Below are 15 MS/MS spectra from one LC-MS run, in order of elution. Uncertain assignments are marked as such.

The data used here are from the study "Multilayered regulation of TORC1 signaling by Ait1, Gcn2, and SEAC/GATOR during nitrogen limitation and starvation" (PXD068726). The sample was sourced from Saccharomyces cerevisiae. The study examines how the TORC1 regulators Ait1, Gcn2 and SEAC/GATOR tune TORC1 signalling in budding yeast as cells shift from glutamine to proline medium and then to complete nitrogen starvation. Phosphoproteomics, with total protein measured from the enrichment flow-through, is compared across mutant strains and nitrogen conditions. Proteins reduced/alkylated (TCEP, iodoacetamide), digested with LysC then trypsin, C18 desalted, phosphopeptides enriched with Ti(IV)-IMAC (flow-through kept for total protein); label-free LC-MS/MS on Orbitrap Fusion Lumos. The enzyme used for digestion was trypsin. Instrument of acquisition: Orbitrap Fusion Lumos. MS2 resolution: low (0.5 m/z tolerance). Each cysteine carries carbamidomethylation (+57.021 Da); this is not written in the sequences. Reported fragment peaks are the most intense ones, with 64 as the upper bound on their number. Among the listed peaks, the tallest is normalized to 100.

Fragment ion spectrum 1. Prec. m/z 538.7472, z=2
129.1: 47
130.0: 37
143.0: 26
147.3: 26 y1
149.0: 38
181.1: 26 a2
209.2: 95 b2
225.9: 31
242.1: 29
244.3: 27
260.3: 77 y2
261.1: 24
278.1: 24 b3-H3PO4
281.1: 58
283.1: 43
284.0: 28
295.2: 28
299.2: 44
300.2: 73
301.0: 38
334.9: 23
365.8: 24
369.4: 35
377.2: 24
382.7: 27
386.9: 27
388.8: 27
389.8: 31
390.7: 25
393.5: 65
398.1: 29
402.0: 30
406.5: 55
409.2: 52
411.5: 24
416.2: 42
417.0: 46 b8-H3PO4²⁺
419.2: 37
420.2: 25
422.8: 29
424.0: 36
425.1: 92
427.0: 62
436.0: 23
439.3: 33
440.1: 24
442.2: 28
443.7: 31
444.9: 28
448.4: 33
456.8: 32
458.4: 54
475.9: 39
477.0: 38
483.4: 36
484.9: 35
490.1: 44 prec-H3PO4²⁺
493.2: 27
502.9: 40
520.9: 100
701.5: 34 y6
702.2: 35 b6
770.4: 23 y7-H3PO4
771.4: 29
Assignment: AHS(ph)PQTDLK, confident, 98%
Error: +9.2 ppm | Protein match: Nucleoporin NUP100/NSP100 (NUP100, Q02629) | Protein positions: 761-769 | Taxon: Saccharomyces cerevisiae

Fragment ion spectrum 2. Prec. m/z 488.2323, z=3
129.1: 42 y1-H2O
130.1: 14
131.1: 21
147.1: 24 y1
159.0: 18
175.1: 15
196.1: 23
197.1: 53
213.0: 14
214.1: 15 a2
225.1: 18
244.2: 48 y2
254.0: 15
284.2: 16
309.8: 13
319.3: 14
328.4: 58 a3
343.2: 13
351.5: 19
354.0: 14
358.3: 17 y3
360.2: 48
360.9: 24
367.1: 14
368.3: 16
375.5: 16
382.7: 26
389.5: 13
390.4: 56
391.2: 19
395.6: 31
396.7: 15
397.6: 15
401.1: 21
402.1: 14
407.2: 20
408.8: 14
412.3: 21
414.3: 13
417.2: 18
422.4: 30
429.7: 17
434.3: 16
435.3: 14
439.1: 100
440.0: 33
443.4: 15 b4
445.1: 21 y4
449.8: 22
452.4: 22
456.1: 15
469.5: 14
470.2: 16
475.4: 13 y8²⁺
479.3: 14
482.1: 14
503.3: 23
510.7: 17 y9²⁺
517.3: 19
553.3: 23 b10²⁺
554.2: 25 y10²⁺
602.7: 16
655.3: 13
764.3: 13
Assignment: QINSASHS(ph)LSNPK, possible, 60%; or QINSASHSLS(ph)NPK, unlikely, 25%; or QINS(ph)ASHSLSNPK, unlikely, 5%
Too few site-determining ions to place the modification firmly.
Protein match: Serine/threonine-protein kinase STE20 (STE20, Q03497) | Protein positions: 221-233 | Taxon: Saccharomyces cerevisiae

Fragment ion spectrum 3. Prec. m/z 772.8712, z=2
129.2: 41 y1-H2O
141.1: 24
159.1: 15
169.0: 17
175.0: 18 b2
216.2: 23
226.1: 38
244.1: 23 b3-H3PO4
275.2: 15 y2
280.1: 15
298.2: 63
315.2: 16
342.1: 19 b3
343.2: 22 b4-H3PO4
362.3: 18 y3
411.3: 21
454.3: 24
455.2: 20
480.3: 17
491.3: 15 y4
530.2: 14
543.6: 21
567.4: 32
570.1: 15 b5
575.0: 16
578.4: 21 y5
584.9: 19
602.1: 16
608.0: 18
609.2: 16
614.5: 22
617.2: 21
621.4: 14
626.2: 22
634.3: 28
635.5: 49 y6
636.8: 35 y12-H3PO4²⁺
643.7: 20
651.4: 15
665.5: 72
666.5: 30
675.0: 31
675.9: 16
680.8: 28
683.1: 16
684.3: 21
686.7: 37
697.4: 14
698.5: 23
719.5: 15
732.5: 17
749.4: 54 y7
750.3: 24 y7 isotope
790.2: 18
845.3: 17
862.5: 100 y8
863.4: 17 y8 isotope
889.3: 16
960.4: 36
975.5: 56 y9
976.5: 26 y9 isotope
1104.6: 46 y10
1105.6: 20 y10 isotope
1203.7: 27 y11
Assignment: SSS(ph)VEIINGSESKK, probable, 95%
Error: +9.6 ppm | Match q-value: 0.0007 | Protein match: Nuclear protein STH1/NPS1 (STH1, P32597) | Protein positions: 1186-1199 | Taxon: Saccharomyces cerevisiae

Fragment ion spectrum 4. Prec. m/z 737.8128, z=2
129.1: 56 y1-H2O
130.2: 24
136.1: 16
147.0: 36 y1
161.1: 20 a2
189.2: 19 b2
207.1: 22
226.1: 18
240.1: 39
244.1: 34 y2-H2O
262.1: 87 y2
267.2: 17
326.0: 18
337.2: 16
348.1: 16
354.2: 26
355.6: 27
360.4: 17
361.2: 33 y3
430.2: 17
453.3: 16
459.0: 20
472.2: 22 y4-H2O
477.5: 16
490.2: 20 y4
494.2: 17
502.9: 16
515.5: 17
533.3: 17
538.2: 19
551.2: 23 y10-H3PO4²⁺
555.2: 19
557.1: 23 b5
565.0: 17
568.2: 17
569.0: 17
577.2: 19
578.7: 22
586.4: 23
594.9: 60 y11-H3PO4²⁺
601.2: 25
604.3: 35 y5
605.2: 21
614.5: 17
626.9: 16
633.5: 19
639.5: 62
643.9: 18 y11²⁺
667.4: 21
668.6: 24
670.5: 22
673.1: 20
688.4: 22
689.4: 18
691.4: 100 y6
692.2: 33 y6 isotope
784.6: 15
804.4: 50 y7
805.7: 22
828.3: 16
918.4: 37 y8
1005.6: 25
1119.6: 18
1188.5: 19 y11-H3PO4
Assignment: STSNS(ph)NLSNEVDK, likely, 65%; or STS(ph)NSNLSNEVDK, unlikely, 35%
Too few site-determining ions to place the modification firmly.
Protein match: Putative uncharacterized protein YLR053C (YLR053C, Q12026) | Protein positions: 14-26 | Taxon: Saccharomyces cerevisiae

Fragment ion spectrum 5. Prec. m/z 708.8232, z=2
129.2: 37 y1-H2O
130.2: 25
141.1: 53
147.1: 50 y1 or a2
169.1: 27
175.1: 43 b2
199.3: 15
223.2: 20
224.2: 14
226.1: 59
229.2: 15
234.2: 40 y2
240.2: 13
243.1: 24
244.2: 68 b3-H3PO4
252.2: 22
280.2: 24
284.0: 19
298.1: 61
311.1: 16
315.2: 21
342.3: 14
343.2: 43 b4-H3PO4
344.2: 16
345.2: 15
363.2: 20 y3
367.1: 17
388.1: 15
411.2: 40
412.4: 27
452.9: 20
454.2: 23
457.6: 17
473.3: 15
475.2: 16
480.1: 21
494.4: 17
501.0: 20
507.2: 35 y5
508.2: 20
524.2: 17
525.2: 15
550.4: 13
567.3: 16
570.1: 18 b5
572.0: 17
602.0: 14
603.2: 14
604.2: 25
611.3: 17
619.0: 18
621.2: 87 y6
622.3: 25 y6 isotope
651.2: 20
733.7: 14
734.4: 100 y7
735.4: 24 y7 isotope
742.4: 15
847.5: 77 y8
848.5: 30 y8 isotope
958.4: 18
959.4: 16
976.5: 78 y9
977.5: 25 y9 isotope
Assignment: SSS(ph)VEIINGSESK, likely, 80%; or SS(ph)SVEIINGSESK, unlikely, 15%; or S(ph)SSVEIINGSESK, unlikely, 5%
Too few site-determining ions to place the modification firmly.
Protein match: Nuclear protein STH1/NPS1 (STH1, P32597) | Protein positions: 1186-1198 | Taxon: Saccharomyces cerevisiae

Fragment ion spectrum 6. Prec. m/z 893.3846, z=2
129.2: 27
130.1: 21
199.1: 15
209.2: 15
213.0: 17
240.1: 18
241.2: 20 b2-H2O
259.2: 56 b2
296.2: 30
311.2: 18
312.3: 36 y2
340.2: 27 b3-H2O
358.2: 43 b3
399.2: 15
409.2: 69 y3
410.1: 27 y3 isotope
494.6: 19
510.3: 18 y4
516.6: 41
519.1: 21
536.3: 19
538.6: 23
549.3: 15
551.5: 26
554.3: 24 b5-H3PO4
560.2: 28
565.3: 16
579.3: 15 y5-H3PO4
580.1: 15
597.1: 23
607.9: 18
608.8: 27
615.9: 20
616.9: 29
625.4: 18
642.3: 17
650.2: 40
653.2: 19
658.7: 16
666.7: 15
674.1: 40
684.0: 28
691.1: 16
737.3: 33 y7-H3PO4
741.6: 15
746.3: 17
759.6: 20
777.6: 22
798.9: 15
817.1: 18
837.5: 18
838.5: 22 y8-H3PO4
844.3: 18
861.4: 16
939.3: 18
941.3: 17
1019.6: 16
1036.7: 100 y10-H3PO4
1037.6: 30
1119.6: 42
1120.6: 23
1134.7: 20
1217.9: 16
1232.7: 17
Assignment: EEVLT(ph)PTTSAS(ph)TPHR, possible, 50%; or EEVLT(ph)PTTS(ph)ASTPHR, unlikely, 20%; or EEVLT(ph)PTTSAST(ph)PHR, unlikely, 15%; or EEVLT(ph)PTT(ph)SASTPHR, unlikely, 5%
Too few site-determining ions to place the modification firmly.
Protein match: Low affinity vacuolar monovalent cation/H(+) antiporter (VNX1, P42839) | Protein positions: 22-36 | Taxon: Saccharomyces cerevisiae

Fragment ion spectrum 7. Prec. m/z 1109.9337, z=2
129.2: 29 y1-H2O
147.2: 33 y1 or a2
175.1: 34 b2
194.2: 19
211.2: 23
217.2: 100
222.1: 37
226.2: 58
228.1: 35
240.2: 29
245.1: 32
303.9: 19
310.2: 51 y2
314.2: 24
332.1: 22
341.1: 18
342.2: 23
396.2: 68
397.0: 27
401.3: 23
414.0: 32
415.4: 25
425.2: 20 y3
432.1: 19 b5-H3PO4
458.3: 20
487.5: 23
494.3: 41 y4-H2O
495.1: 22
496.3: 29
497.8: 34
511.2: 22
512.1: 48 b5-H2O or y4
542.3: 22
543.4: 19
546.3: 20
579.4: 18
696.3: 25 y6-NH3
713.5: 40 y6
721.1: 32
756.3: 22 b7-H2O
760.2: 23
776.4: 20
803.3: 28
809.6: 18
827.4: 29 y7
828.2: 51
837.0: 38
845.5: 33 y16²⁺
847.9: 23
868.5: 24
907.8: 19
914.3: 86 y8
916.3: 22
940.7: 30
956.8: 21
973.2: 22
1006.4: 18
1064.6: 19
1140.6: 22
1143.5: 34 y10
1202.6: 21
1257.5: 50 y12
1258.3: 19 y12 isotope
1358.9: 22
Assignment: SSSST(ph)PFSTGGNDSNNSSDYK, likely, 65%; or SSSS(ph)TPFSTGGNDSNNSSDYK, unlikely, 15%; or SSS(ph)STPFSTGGNDSNNSSDYK, unlikely, 10%
Too few site-determining ions to place the modification firmly.
Protein match: Ubiquitin carboxyl-terminal hydrolase 7 (UBP7, P40453) | Protein positions: 922-942 | Taxon: Saccharomyces cerevisiae

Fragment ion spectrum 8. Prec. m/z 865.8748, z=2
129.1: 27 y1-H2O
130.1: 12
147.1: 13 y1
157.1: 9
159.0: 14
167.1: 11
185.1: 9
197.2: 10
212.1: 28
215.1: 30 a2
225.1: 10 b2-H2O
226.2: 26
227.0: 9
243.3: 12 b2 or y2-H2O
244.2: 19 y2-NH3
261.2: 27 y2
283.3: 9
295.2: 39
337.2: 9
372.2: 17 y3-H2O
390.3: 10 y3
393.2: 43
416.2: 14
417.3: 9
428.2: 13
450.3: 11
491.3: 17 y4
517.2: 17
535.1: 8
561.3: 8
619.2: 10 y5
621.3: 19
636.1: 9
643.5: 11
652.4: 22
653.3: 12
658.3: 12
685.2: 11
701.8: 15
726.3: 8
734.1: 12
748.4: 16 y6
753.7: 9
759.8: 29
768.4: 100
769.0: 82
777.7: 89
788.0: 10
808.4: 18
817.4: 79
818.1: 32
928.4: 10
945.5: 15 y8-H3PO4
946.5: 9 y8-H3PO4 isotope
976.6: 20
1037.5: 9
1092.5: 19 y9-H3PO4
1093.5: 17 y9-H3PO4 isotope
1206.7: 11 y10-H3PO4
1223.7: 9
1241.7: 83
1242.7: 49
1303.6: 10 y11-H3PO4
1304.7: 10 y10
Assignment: ELSPNFS(ph)QEQTENK, likely, 70%; or ELS(ph)PNFSQEQTENK, unlikely, 30%
Too few site-determining ions to place the modification firmly.
Protein match: ULP1-interacting protein 4 (UIP4, Q08926) | Protein positions: 183-196 | Taxon: Saccharomyces cerevisiae

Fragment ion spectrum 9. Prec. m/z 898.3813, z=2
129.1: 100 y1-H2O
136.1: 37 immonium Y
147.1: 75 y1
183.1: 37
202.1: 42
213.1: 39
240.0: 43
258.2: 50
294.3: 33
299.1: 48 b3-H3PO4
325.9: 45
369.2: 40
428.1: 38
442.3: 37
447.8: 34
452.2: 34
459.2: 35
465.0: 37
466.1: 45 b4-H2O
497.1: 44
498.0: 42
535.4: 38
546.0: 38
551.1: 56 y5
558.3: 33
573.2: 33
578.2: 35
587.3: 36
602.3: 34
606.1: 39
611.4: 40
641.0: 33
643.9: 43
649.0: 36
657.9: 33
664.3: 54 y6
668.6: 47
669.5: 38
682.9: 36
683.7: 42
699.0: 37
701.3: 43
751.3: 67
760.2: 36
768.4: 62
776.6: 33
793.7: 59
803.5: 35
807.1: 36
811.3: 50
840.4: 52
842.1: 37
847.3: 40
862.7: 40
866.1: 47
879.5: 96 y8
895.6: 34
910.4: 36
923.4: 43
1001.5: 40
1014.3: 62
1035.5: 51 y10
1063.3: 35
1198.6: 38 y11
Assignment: S(ph)NDSNYGVTNISTTDK, possible, 45%; or SNDS(ph)NYGVTNISTTDK, possible, 40%
Too few site-determining ions to place the modification firmly.
Protein match: Regulator of Ty1 transposition protein 103 (RTT103, Q05543) | Protein positions: 294-309 | Taxon: Saccharomyces cerevisiae

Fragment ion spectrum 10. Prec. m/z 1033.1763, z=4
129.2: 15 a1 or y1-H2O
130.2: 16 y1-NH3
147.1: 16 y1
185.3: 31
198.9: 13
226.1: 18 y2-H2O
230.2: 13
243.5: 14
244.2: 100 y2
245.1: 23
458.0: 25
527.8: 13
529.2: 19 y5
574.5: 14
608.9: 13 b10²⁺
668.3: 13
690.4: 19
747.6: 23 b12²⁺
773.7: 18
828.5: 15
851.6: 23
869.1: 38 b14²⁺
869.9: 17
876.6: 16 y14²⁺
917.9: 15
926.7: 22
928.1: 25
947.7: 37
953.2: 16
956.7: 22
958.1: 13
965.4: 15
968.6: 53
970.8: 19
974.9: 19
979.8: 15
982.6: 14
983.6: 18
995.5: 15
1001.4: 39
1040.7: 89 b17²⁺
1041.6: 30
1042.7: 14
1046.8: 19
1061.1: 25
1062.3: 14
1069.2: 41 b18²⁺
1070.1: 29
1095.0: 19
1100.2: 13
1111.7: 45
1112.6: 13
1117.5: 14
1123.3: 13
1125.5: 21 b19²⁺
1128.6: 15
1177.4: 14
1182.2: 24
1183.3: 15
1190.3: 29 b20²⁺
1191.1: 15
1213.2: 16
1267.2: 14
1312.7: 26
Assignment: RNPELTRGEYYNQDNNDGLEEDES(ph)ES(ph)EQEADVPK, probable, 90%
Error: +9.1 ppm | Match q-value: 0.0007 | Protein match: FK506-binding protein 4 (FPR4, Q06205) | Protein positions: 57-90 | Taxon: Saccharomyces cerevisiae

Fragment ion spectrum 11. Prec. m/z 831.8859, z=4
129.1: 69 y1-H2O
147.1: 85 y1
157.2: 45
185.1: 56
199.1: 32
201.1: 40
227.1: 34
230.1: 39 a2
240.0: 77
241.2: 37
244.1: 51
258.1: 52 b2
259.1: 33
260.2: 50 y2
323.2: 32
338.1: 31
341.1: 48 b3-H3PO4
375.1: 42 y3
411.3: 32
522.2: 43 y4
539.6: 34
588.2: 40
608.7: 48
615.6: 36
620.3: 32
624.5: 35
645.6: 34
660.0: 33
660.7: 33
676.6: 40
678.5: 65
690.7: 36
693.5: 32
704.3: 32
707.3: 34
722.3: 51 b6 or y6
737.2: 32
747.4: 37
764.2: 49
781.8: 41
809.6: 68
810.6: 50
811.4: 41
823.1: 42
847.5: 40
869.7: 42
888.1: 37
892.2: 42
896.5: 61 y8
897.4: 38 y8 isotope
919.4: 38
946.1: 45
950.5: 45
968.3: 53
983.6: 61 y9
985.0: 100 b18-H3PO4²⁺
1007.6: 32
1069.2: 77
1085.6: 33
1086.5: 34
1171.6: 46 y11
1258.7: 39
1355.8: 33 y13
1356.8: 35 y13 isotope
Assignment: EKT(ph)PSVSETKTEEEENAPSSTSSSSIFDIK, possible, 50%; or EKTPSVS(ph)ETKTEEEENAPSSTSSSSIFDIK, unlikely, 20%; or EKTPS(ph)VSETKTEEEENAPSSTSSSSIFDIK, unlikely, 20%; or EKTPSVSET(ph)KTEEEENAPSSTSSSSIFDIK, unlikely, 5%
Too few site-determining ions to place the modification firmly.
Protein match: DNA topoisomerase 2 (TOP2, P06786) | Protein positions: 1248-1277 | Taxon: Saccharomyces cerevisiae

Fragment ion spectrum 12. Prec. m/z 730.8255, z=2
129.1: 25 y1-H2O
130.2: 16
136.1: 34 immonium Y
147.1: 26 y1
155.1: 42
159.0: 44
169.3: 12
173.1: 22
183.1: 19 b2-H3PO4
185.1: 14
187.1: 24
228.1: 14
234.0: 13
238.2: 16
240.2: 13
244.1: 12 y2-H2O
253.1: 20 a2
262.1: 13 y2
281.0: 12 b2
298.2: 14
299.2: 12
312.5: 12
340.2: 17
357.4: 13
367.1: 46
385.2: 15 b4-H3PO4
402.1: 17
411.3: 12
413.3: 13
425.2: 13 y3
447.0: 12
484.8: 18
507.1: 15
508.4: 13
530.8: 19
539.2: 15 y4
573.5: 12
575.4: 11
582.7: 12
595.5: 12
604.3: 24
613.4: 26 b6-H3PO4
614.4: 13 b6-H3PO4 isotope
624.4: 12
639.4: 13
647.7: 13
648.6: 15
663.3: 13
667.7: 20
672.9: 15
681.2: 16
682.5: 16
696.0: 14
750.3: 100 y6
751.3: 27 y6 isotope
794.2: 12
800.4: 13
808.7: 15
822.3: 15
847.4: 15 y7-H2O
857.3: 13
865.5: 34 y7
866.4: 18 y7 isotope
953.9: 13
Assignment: S(ph)ITTIDPNNYDK, probable, 85%; or SIT(ph)TIDPNNYDK, unlikely, 5%; or SITT(ph)IDPNNYDK, unlikely, 5%
Too few site-determining ions to place the modification firmly.
Error: +9.1 ppm | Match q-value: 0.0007 | Protein match: Zinc finger protein MSN4 (MSN4, P33749) | Protein positions: 558-569 | Taxon: Saccharomyces cerevisiae

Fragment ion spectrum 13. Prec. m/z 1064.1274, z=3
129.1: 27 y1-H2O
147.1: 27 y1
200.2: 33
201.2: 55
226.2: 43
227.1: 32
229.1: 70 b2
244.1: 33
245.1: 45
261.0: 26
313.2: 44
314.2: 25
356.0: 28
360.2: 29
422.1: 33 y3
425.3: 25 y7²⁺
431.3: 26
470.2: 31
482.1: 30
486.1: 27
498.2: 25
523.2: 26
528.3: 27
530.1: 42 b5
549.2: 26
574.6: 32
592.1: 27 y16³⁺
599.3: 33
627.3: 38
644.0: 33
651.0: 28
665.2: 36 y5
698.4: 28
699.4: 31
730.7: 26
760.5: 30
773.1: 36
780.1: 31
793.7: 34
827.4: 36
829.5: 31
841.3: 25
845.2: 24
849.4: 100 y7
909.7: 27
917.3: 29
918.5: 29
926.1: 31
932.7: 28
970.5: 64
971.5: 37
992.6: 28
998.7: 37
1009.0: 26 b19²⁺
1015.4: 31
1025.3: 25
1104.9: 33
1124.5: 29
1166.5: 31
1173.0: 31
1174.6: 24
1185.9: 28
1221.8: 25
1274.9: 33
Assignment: VEEDGNVADEDDEIGVAQMASS(ph)PSKDQFK, likely, 80%; or VEEDGNVADEDDEIGVAQMAS(ph)SPSKDQFK, unlikely, 5%
Too few site-determining ions to place the modification firmly.
Protein match: Kelch repeat-containing protein 1 (KEL1, P38853) | Protein positions: 668-696 | Taxon: Saccharomyces cerevisiae

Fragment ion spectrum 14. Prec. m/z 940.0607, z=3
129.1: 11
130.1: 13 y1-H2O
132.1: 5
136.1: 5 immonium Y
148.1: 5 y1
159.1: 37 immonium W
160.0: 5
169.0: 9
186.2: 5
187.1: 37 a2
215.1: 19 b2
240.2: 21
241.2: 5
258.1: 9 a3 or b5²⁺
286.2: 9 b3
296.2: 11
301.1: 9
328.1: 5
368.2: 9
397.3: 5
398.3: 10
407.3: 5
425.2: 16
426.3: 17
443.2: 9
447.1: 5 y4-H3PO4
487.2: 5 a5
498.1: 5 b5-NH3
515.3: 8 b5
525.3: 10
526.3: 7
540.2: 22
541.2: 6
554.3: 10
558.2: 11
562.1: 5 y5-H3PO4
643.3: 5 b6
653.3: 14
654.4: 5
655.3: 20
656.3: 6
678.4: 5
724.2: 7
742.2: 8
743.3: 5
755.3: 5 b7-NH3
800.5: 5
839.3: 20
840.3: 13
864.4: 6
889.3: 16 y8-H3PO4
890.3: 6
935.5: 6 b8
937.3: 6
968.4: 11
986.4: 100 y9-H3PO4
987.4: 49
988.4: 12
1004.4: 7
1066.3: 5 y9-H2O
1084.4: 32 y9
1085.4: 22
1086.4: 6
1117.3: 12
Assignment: DVANDQEYFKPAAWVPPTEDDS(ph)DE, likely, 80%; or DVANDQEYFKPAAWVPPT(ph)EDDSDE, unlikely, 20%
Too few site-determining ions to place the modification firmly.
Protein match: Diphthine methyl ester synthase (DPH5, P32469) | Protein positions: 277-300 | Taxon: Saccharomyces cerevisiae

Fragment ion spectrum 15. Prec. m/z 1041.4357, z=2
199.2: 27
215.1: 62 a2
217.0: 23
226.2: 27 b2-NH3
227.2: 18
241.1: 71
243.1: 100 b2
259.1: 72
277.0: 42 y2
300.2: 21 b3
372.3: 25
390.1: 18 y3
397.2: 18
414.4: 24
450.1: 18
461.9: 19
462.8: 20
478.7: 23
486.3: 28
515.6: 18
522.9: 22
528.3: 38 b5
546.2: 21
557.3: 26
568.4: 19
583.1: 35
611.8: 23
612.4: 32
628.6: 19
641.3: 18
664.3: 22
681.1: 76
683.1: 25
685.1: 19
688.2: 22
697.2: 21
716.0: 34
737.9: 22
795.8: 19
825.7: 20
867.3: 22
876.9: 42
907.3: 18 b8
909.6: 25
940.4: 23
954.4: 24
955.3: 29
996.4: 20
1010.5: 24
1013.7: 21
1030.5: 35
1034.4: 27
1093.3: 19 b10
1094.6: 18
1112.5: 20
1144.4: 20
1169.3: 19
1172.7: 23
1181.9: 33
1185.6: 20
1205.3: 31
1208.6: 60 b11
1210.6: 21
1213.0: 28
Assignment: NQGLDPDS(ph)DADIEELLEE, probable, 90%
Error: +9.9 ppm | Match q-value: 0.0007 | Protein match: Processing of GAS1 and ALP protein 2 (PGA2, P53903) | Protein positions: 112-129 | Taxon: Saccharomyces cerevisiae